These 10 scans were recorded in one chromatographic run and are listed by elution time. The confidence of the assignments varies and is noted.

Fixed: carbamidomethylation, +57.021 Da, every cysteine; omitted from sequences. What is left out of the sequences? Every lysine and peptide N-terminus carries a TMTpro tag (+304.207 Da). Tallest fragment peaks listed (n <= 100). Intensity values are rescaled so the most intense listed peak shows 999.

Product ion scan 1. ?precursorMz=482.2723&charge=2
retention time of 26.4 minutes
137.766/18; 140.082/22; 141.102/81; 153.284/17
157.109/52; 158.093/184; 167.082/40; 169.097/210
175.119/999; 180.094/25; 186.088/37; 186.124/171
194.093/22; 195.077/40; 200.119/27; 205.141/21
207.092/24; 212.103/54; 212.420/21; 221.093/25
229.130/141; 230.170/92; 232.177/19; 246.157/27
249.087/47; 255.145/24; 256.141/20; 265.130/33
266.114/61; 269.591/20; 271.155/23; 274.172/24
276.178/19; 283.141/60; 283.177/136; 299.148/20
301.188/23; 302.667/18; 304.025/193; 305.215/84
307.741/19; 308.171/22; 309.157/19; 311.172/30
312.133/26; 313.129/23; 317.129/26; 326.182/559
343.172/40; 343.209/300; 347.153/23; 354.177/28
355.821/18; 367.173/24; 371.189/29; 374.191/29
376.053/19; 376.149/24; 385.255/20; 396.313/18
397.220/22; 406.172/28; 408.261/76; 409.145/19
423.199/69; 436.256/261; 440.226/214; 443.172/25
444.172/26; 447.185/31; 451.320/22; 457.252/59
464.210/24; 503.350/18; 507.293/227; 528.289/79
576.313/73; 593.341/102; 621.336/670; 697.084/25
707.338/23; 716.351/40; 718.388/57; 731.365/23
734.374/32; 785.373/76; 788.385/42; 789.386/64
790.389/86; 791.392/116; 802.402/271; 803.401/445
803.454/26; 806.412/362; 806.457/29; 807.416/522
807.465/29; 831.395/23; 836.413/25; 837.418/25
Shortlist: no confident match

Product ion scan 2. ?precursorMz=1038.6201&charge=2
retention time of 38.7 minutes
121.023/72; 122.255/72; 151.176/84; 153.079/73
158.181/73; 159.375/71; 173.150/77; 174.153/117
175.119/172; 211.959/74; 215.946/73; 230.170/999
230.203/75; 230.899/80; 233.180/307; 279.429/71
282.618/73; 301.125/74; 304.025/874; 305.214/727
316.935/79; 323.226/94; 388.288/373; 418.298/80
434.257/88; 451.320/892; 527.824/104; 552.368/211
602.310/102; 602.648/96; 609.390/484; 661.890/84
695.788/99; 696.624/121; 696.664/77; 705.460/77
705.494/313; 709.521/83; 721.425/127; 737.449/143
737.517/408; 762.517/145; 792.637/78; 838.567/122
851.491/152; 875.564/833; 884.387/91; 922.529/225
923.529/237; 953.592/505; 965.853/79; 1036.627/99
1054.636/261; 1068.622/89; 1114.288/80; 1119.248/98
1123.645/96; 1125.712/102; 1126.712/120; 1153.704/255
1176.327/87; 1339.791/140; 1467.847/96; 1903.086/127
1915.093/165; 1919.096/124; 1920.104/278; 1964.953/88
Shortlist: {"KTDTVANQGTK at M+1": "strong"}
Mods: only the fixed ones
Identified fragments:
305.214	cleaved tag
451.320	y_1
552.368	y_2
609.390	y_3
709.521	a_1
737.449	y_4
737.517	b_1
838.567	b_2
851.491	y_5
922.529	y_6
923.529	y_6 iso1
953.592	b_3
1036.627	b_4-H2O
1054.636	b_4
1125.712	a_5
1126.712	a_5 iso1
1153.704	b_5

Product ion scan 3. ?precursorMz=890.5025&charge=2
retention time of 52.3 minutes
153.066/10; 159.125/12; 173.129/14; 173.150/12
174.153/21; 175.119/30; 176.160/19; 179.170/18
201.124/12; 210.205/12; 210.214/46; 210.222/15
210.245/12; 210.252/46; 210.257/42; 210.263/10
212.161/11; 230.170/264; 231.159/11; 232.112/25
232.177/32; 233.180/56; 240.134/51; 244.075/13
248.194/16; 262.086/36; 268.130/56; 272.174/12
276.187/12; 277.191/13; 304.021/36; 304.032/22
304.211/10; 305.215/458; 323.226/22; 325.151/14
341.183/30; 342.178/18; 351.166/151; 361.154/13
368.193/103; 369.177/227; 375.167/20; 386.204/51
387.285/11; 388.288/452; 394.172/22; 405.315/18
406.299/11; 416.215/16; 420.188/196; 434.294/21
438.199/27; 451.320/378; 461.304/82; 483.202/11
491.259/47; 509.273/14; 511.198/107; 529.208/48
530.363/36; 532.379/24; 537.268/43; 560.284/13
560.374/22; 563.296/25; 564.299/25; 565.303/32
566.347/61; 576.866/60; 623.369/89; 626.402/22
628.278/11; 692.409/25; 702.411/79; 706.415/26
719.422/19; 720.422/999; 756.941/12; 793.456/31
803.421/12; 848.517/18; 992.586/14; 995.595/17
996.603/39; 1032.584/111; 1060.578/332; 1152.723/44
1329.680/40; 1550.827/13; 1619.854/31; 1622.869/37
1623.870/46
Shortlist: unidentified

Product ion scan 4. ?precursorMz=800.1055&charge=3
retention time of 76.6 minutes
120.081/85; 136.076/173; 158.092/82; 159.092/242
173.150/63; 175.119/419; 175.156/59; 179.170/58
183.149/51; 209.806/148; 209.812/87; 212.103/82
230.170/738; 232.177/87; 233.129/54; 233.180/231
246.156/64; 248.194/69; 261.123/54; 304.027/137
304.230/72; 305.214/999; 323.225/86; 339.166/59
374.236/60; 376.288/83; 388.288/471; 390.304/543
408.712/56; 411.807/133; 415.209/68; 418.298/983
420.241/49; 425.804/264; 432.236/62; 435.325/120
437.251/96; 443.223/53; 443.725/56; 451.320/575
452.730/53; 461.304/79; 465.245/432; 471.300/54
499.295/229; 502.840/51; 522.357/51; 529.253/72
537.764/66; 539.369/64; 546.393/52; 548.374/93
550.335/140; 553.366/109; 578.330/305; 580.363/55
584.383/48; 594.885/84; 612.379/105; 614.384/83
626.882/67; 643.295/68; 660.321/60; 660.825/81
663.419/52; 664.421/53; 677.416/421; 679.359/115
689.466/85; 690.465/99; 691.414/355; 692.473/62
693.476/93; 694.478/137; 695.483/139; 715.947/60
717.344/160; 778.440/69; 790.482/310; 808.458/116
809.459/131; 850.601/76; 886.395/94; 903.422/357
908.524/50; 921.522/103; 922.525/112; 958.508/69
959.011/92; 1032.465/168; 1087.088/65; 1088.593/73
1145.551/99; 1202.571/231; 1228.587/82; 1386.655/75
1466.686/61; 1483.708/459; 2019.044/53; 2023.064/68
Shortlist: unknown

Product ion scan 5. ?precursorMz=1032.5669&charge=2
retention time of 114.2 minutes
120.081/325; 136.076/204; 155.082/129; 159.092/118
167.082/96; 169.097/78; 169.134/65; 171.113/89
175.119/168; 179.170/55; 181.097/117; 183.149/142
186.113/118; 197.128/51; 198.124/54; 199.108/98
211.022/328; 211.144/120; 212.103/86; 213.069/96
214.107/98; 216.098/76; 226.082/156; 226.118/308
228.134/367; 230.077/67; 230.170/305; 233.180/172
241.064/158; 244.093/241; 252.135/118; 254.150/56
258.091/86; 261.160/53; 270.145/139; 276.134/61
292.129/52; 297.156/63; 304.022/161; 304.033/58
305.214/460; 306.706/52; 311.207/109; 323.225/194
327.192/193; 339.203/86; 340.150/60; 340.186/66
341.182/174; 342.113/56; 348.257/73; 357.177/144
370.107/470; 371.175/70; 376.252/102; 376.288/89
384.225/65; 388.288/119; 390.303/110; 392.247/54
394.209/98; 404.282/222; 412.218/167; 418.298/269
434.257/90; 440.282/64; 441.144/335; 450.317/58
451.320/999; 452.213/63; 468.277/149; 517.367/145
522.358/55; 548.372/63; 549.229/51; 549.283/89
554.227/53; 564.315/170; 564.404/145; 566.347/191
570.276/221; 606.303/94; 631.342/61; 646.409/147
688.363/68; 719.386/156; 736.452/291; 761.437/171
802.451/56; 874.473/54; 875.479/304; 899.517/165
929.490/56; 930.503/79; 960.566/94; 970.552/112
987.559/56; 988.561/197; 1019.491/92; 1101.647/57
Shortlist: not identified

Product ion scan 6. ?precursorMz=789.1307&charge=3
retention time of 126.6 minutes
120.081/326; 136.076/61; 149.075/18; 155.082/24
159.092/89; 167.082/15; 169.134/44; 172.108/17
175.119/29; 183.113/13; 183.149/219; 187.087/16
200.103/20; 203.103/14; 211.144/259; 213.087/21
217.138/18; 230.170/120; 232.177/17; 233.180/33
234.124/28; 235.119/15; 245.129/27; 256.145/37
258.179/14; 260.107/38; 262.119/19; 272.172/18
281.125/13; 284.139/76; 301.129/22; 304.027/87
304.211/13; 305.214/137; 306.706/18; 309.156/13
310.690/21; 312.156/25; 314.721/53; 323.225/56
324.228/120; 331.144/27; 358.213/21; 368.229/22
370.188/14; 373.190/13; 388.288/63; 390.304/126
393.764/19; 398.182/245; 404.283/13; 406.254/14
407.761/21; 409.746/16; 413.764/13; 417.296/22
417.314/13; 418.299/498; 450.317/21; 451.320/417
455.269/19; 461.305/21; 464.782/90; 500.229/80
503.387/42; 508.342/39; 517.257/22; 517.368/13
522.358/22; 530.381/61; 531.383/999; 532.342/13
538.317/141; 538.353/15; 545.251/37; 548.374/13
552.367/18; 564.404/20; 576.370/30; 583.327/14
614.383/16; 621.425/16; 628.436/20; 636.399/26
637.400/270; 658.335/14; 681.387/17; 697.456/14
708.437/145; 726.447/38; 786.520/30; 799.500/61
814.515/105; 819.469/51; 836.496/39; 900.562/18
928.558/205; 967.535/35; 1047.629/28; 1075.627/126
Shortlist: none found

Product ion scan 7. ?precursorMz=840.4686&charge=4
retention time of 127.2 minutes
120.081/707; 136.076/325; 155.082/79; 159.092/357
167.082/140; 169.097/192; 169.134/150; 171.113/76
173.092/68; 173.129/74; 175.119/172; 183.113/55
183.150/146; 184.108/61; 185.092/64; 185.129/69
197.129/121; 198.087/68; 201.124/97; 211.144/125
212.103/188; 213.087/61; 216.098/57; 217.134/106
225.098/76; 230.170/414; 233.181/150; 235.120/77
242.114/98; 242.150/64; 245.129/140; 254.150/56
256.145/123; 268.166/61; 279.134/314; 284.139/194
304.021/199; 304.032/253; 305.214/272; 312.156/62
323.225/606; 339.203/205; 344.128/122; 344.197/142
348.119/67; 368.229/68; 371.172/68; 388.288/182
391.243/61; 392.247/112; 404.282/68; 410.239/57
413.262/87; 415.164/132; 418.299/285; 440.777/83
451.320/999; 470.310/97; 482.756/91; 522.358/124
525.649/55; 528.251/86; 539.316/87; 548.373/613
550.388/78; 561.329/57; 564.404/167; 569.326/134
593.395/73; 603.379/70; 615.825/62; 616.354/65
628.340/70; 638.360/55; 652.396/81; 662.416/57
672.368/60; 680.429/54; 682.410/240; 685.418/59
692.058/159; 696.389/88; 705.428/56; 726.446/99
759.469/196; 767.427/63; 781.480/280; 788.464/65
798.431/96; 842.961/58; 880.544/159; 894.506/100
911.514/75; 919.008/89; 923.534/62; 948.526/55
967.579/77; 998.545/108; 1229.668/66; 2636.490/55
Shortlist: unknown

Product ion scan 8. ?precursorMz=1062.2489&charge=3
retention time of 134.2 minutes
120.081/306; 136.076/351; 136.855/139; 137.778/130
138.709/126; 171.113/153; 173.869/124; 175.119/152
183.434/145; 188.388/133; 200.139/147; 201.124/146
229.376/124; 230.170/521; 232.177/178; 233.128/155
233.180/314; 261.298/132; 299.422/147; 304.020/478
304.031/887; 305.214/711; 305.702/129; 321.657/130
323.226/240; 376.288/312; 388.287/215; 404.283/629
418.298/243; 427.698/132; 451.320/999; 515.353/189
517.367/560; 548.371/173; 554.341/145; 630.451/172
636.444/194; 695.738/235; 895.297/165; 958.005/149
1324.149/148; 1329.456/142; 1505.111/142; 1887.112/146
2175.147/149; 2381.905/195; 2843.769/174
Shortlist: no peptide assigned

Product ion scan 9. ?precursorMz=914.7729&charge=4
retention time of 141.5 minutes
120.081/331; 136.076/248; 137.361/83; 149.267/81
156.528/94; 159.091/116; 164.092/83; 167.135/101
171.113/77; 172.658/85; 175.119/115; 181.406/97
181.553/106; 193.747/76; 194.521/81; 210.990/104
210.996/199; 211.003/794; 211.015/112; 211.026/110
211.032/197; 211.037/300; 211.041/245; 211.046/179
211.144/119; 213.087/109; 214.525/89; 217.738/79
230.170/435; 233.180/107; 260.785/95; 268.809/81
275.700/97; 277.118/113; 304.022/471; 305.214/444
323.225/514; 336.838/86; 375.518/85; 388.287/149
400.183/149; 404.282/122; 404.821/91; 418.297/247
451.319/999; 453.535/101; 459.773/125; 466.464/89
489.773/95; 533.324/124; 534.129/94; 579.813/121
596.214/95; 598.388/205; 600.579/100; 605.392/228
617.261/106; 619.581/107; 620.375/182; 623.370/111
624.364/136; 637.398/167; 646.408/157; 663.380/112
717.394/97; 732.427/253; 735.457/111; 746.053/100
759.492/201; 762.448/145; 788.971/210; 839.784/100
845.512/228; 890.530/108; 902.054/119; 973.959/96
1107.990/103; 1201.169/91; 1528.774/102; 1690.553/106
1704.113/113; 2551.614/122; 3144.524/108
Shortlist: not identified

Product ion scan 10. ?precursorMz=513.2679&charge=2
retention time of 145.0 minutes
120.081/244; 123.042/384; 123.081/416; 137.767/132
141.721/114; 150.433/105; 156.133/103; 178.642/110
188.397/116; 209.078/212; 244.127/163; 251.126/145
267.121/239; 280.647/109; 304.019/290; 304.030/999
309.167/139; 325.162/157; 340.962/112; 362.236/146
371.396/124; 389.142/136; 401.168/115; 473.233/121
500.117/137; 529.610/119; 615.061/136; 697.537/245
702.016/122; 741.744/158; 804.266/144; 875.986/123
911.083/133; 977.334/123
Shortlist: unknown

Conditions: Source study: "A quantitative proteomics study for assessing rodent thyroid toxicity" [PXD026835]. The origin of the sample is Rattus norvegicus. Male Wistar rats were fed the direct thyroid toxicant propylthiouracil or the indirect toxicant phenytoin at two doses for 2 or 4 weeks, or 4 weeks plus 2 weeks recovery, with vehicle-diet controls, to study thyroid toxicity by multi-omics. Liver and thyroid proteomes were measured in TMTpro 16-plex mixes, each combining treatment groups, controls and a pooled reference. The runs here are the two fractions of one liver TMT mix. Experimental condition: strain: Wistar (RjHan:WI), male; material: liver; fraction: 1. Proteins were subjected to digestion with trypsin. Instrument = Q Exactive HF; fragmentation = HCD.